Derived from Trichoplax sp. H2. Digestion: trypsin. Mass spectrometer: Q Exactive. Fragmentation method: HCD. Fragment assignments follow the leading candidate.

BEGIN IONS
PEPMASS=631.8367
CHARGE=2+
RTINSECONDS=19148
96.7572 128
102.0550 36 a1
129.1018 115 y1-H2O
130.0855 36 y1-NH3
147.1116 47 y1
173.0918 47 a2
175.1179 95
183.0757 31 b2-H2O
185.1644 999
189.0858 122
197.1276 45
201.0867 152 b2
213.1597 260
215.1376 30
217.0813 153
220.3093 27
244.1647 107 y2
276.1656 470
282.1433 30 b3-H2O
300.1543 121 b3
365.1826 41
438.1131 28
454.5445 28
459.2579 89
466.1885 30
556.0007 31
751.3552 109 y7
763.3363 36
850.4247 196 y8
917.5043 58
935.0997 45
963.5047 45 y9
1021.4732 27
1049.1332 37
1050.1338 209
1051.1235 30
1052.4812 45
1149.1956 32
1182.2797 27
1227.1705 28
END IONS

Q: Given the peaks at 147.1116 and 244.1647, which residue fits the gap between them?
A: The difference is 97.0531, which corresponds to proline (P), residue mass 97.0528.

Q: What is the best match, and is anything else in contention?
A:
1) EAVIVGSEFSPK, 99%